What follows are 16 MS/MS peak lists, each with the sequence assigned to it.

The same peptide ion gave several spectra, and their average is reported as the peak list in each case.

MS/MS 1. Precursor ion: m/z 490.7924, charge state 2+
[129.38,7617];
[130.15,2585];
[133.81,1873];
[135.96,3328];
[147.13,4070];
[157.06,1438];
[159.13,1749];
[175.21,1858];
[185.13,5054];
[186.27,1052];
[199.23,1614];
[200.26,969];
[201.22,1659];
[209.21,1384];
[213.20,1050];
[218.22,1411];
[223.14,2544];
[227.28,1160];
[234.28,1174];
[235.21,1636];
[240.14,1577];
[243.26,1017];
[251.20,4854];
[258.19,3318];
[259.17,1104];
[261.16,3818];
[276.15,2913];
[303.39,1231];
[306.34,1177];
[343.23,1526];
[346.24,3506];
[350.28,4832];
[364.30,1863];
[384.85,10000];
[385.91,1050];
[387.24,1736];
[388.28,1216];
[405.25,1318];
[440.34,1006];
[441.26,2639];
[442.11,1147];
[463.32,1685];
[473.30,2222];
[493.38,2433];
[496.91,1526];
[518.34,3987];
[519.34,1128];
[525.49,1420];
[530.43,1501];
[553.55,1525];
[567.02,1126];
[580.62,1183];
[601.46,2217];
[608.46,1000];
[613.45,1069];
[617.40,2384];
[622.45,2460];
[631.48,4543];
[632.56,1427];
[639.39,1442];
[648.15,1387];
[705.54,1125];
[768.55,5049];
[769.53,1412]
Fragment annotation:
147.13	y(1)
276.15	y(2)
405.25	y(3)
518.34	y(4)
631.48	y(5)
768.55	y(6)
384.85	y(6)^2+
213.20	b(2)
350.28	b(3)
463.32	b(4)
705.54	b(6)
258.19	y(2)-18
387.24	y(3)-18
613.45	y(5)-18
185.13	a(2)
519.34	y(4) isotope
632.56	y(5) isotope
769.53	y(6) isotope
Best candidate: VLHLLEEK - almost certain, 99%

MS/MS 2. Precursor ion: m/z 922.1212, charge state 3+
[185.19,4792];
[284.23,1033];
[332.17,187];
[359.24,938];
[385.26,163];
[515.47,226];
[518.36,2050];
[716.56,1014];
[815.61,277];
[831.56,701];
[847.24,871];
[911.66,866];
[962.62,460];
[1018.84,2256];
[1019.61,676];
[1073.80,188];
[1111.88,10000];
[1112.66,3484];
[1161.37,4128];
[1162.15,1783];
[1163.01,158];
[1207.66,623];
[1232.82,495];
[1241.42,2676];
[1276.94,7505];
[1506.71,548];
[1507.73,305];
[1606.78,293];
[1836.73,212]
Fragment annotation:
518.36	y(5)
716.56	y(7)
831.56	y(8)
962.62	y(9)
1207.66	y(12)
847.24	y(16)^2+
911.66	y(17)^2+
1018.84	y(19)^2+
1111.88	y(21)^2+
1161.37	y(22)^2+
1241.42	y(23)^2+
1276.94	y(24)^2+
284.23	b(3)
359.24	y(3)-17
185.19	a(2)
515.47	a(5)
Best candidate: VIAC[Carbamidomethyl]VGETLEQ[Deamidated]REAGSTMDVVAAQTK - highly likely, 90%

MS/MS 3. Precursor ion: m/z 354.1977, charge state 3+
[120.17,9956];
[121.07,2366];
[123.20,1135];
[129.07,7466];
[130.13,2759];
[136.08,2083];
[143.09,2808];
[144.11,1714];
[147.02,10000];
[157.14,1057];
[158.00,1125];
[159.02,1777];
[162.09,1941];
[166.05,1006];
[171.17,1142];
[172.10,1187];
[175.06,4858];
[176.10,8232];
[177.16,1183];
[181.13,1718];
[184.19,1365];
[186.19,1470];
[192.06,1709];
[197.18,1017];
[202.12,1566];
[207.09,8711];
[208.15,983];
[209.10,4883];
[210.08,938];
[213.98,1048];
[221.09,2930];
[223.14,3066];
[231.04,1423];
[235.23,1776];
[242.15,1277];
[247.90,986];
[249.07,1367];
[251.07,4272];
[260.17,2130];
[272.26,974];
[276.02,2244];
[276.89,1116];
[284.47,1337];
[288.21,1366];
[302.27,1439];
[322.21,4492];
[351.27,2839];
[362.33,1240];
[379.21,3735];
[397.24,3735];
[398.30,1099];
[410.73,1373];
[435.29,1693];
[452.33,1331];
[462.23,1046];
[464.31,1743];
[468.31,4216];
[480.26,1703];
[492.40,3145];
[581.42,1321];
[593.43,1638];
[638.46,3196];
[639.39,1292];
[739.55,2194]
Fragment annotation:
147.02	y(1)
260.17	y(2)
397.24	y(3)
468.31	y(4)
581.42	y(5)
638.46	y(6)
175.06	b(2)
322.21	b(3)
480.26	b(5)
129.07	y(1)-18
242.15	y(2)-18
379.21	y(3)-18
462.23	b(5)-18
120.17	immonium F
398.30	y(3) isotope
639.39	y(6) isotope
Best candidate: SSFTGLAHLK - almost certain, 99%

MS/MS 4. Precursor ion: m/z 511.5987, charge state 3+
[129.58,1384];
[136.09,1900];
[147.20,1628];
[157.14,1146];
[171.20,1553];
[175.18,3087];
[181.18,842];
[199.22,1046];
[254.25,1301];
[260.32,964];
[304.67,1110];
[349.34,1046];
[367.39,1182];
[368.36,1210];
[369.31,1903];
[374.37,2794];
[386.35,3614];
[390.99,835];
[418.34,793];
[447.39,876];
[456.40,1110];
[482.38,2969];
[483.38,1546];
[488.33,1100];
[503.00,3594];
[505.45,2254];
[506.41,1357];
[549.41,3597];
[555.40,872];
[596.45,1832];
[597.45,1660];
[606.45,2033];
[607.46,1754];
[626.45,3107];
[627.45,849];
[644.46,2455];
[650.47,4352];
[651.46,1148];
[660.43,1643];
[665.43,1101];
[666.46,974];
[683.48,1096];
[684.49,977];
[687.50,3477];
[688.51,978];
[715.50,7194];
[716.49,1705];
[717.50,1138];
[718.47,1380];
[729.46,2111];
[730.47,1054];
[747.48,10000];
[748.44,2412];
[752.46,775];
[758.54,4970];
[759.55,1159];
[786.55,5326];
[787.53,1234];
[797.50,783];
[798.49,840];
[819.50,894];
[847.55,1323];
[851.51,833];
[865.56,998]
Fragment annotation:
175.18	y(1)
386.35	y(3)
549.41	y(4)
650.47	y(5)
747.48	y(6)
374.37	y(6)^2+
254.25	b(2)
456.40	b(4)
644.46	b(6)
715.50	b(7)
786.55	b(8)
368.36	y(3)-18
369.31	y(3)-17
729.46	y(6)-18
626.45	b(6)-18
865.56	b(9)-18
136.09	immonium Y
651.46	y(5) isotope
716.49	b(7) isotope
748.44	y(6) isotope
787.53	b(8) isotope
Best candidate: RPTTTSAAPTYPNR - almost certain, 99%

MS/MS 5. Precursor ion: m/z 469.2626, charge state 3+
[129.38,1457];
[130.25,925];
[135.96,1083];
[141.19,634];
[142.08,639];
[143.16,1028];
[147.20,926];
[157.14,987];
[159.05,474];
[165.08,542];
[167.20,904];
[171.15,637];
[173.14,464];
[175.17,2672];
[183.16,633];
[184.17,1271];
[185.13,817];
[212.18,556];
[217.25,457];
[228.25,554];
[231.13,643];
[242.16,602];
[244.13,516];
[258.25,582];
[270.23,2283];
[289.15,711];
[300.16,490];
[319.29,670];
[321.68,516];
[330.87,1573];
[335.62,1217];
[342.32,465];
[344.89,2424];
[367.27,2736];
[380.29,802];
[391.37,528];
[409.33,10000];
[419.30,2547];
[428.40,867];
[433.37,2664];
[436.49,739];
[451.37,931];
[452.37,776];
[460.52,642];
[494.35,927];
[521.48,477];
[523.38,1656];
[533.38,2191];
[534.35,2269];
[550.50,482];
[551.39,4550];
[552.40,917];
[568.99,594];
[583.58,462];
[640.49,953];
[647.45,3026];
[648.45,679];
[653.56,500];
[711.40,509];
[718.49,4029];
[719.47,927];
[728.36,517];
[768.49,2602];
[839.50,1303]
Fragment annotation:
175.17	y(1)
419.30	y(3)
534.35	y(4)
647.45	y(5)
718.49	y(6)
568.99	y(10)^2+
270.23	b(2)
367.27	b(3)
184.17	b(3)^2+
551.39	b(5)
344.89	b(6)^2+
380.29	b(7)^2+
494.35	b(9)^2+
157.14	y(1)-18
289.15	y(2)-17
533.38	b(5)-18
242.16	a(2)
523.38	a(5)
552.40	b(5) isotope
648.45	y(5) isotope
719.47	y(6) isotope
Best candidate: RIPPSHALDIMR - almost certain, 99%

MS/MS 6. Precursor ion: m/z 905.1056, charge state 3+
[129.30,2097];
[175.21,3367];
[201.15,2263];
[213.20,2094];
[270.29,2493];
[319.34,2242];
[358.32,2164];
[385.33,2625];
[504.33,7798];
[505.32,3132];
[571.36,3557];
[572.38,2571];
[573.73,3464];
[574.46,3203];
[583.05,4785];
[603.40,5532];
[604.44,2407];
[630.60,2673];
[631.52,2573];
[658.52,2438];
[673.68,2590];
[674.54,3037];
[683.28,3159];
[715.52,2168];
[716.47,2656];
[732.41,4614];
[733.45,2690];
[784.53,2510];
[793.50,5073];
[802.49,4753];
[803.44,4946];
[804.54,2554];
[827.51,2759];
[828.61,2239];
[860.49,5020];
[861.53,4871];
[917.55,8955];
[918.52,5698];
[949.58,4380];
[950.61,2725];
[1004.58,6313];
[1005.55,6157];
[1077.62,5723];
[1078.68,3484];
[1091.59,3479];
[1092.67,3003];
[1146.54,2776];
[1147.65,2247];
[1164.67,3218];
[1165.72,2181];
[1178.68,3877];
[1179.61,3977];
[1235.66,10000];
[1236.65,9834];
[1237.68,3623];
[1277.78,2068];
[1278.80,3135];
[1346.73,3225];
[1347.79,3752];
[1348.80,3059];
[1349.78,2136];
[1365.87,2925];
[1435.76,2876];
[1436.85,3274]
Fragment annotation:
175.21	y(1)
319.34	y(3)
504.33	y(5)
603.40	y(6)
732.41	y(7)
803.44	y(8)
860.49	y(9)
917.55	y(10)
1004.58	y(11)
1091.59	y(12)
1178.68	y(13)
1235.66	y(14)
1435.76	y(16)
270.29	b(2)
385.33	b(3)
571.36	b(5)
658.52	b(6)
715.52	b(7)
358.32	b(7)^2+
802.49	b(8)
949.58	b(9)
1278.80	b(12)
1365.87	b(13)
784.53	b(8)-18
505.32	y(5) isotope
604.44	y(6) isotope
733.45	y(7) isotope
804.54	y(8) isotope
918.52	y(10) isotope
950.61	b(9) isotope
1092.67	y(12) isotope
Best candidate: RLDSVSGSFQ[Deamidated]SLSIGSSSGGAEVGQGSR - highly likely, 95%

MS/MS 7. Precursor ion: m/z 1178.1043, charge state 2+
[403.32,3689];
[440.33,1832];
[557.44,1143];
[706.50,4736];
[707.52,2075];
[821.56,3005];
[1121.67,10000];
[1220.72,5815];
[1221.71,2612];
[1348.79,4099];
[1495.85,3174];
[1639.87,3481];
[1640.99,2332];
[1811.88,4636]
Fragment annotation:
706.50	y(6)
821.56	y(7)
1121.67	y(10)
1220.72	y(11)
1348.79	y(12)
1495.85	y(13)
1639.87	y(15)
1811.88	y(17)
403.32	a(4)
707.52	y(6) isotope
1221.71	y(11) isotope
1640.99	y(15) isotope
Best candidate: VIAFIGDGSFQVTAQDVSTMLR - highly likely, 90%

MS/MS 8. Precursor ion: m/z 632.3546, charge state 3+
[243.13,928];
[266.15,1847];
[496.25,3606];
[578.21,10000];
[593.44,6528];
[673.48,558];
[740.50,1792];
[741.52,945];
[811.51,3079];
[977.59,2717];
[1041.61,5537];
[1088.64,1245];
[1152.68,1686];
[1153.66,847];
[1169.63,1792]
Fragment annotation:
496.25	y(4)
593.44	y(5)
740.50	y(6)
811.51	y(7)
1041.61	y(9)
1169.63	y(10)
578.21	b(11)^2+
266.15	y(2)-18
1152.68	y(10)-17
741.52	y(6) isotope
1153.66	y(10)-17 isotope
Best candidate: VLIVVAMQTEAM[Oxidation]PLVHK - highly likely, 90%

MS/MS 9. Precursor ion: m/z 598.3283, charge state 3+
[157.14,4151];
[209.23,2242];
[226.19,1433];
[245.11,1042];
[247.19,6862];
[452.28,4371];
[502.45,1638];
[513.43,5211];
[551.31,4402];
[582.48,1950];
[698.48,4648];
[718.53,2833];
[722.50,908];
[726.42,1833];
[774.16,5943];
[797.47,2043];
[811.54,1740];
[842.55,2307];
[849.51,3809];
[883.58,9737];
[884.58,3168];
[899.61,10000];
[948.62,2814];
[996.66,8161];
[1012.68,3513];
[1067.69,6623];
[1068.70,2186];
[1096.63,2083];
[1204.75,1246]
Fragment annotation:
502.45	y(4)
698.48	y(6)
883.58	y(8)
996.66	y(9)
1067.69	y(10)
1204.75	y(11)
774.16	y(15)^2+
247.19	b(2)
726.42	b(7)
797.47	b(8)
157.14	y(1)-18
582.48	y(5)-17
884.58	y(8) isotope
1068.70	y(10) isotope
Best candidate: VFVDGAHAIGQVPIDVR - highly likely, 90%

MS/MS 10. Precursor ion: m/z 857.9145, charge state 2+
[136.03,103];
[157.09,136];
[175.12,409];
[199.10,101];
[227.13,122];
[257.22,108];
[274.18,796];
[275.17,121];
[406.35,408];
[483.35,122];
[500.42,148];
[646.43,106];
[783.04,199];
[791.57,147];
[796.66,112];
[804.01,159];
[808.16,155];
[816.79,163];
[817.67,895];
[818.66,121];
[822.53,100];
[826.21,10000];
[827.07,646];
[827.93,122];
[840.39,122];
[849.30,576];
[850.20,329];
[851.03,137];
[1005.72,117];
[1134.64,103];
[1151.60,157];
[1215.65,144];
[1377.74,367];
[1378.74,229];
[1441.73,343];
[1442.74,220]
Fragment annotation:
175.12	y(1)
274.18	y(2)
1215.65	b(11)
1441.73	b(13)
406.35	a(4)
1442.74	b(13) isotope
Best candidate: RGGYM[Oxidation]EITGFSPEVR - highly likely, 90%

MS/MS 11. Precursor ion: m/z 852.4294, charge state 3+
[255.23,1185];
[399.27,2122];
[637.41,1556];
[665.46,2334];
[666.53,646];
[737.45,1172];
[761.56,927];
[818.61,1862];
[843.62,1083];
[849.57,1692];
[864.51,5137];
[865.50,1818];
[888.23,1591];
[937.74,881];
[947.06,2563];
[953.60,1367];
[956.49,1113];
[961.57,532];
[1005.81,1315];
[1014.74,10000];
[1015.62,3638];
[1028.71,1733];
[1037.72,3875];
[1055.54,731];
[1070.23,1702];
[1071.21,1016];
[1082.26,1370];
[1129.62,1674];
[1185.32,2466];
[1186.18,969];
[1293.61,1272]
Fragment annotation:
864.51	y(8)
761.56	y(14)^2+
818.61	y(15)^2+
1014.74	y(19)^2+
1185.32	y(22)^2+
399.27	b(4)
665.46	b(6)
849.57	b(8)
961.57	y(9)-18
1005.81	y(19)-18^2+
1070.23	y(20)-18^2+
1037.72	b(20)-18^2+
637.41	b(13)-18^2+ or a(6)
666.53	b(6) isotope
865.50	y(8) isotope
Best candidate: SVLVEHALANGEAERDPDTSVFAK - highly likely, 90%

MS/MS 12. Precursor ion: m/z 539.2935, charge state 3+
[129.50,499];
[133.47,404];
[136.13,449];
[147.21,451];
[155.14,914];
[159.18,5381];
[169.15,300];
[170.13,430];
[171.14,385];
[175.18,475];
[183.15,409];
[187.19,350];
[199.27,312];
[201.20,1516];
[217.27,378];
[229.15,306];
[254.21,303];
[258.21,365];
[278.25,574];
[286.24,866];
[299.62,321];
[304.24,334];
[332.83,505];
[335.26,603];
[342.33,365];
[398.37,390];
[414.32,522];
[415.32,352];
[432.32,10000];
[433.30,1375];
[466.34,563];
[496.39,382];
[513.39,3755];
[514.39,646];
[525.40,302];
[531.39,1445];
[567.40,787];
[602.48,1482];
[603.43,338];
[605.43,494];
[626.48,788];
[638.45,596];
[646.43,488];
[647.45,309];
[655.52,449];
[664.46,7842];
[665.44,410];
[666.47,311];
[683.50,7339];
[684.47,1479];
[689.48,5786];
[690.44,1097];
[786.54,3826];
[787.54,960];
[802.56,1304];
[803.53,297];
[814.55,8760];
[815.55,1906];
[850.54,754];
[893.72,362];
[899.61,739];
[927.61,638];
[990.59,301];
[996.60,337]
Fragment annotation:
147.21	y(1)
278.25	y(2)
335.26	y(3)
432.32	y(4)
531.39	y(5)
602.48	y(6)
689.48	y(7)
802.56	y(8)
990.59	y(10)
398.37	b(3)
513.39	b(4)
626.48	b(5)
683.50	b(6)
342.33	b(6)^2+
814.55	b(7)
927.61	b(8)
414.32	y(4)-18
996.60	b(9)-18
655.52	a(6)
433.30	y(4) isotope
603.43	y(6) isotope
684.47	b(6) isotope
690.44	y(7) isotope
803.53	y(8) isotope
815.55	b(7) isotope
Best candidate: RLQDIGMISAVPGMK - almost certain, 99%

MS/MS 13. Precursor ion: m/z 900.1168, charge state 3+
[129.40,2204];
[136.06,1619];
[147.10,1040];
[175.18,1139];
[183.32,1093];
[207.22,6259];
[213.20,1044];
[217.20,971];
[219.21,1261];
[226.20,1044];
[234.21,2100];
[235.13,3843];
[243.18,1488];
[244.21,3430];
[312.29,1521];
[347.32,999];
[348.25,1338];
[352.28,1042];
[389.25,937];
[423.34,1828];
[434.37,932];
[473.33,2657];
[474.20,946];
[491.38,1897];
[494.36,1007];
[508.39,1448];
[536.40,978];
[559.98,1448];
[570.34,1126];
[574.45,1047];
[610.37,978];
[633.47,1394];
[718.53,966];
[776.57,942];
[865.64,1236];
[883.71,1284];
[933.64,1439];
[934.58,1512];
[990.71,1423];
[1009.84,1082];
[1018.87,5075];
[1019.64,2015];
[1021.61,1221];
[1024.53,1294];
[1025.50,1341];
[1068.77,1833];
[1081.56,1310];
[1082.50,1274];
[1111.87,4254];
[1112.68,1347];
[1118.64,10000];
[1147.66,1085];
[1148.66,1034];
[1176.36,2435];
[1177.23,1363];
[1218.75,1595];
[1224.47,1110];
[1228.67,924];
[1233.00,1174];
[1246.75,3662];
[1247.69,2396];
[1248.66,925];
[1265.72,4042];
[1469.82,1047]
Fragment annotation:
147.10	y(1)
234.21	y(2)
347.32	y(3)
494.36	y(4)
312.29	y(5)^2+
865.64	y(7)
1081.56	y(9)
1228.67	y(10)
883.71	y(15)^2+
1018.87	y(18)^2+
1111.87	y(20)^2+
1176.36	y(21)^2+
235.13	b(2)
348.25	b(3)
933.64	b(9)
207.22	a(2)
217.20	y(2)-17 or b(2)-18
1233.00	y(22)^2+ or b(22)^2+
Best candidate: SFLESVGGRPPETIFTDQNEFISK - almost certain, 99%

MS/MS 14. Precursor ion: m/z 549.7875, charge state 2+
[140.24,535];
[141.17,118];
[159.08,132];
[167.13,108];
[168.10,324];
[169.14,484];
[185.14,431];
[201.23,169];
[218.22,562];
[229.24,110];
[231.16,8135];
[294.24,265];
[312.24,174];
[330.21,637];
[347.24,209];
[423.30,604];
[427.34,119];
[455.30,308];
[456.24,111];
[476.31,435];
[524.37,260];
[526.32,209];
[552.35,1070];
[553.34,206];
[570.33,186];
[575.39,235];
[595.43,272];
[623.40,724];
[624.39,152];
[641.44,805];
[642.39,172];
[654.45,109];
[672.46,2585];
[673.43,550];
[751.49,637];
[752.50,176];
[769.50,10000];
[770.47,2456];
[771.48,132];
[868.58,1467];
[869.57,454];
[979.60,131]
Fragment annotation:
218.22	y(2)
347.24	y(3)
476.31	y(4)
575.39	y(5)
672.46	y(6)
769.50	y(7)
868.58	y(8)
231.16	b(2)
524.37	b(5)
623.40	b(6)
654.45	y(6)-18
751.49	y(7)-18
979.60	y(9)-18
312.24	b(3)-18
595.43	a(6)
624.39	b(6) isotope
673.43	y(6) isotope
770.47	y(7) isotope
869.57	y(8) isotope
Best candidate: TEVPPVEEAK - almost certain, 99%

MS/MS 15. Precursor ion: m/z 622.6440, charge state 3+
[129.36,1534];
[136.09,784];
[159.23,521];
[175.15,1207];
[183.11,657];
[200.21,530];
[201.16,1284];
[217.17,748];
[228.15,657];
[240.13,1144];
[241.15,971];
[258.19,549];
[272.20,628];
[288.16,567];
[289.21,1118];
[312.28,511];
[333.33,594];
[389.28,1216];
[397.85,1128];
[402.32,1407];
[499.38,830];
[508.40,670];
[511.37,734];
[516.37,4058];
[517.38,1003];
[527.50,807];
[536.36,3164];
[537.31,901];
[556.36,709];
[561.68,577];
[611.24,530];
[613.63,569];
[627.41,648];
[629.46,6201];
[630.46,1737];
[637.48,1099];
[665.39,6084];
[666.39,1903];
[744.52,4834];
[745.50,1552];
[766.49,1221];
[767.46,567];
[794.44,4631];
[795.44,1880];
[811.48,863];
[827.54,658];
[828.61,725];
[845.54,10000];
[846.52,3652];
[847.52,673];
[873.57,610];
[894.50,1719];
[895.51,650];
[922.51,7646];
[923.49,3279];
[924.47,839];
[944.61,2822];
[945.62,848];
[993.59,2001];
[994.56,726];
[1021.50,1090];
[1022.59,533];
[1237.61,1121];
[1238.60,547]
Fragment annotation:
175.15	y(1)
289.21	y(2)
402.32	y(3)
516.37	y(4)
629.46	y(5)
744.52	y(6)
845.54	y(7)
944.61	y(8)
288.16	b(2)
389.28	b(3)
536.36	b(4)
665.39	b(5)
333.33	b(5)^2+
794.44	b(6)
397.85	b(6)^2+
922.51	b(7)
1021.50	b(8)
511.37	b(8)^2+
1237.61	b(10)
272.20	y(2)-17
499.38	y(4)-17
827.54	y(7)-18
508.40	a(4)
637.48	a(5)
766.49	a(6)
517.38	y(4) isotope
537.31	b(4) isotope
630.46	y(5) isotope
666.39	b(5) isotope
745.50	y(6) isotope
795.44	b(6) isotope
923.49	b(7) isotope
945.62	y(8) isotope
1022.59	b(8) isotope
1238.60	b(10) isotope
Best candidate: RMTFEEQVTDININR - almost certain, 99%

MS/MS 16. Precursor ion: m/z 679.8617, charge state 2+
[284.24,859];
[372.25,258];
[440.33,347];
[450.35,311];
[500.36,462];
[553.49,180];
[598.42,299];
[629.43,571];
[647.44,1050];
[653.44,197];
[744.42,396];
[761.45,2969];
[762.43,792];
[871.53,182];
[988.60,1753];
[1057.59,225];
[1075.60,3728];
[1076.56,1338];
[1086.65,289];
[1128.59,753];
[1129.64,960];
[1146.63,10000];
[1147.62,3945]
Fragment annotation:
647.44	y(5)
761.45	y(6)
988.60	y(8)
1075.60	y(9)
1146.63	y(10)
284.24	b(3)
598.42	b(6)
500.36	y(4)-18
629.43	y(5)-18
744.42	y(6)-17
1057.59	y(9)-18
1128.59	y(10)-18
1129.64	y(10)-17
762.43	y(6) isotope
1076.56	y(9) isotope
1147.62	y(10) isotope
Best candidate: VIASNLNEEEIK - highly likely, 90%

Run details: The sample was obtained from Zea mays. Acquired with HCD fragmentation. The fragment scans are low resolution (about ±0.5 m/z).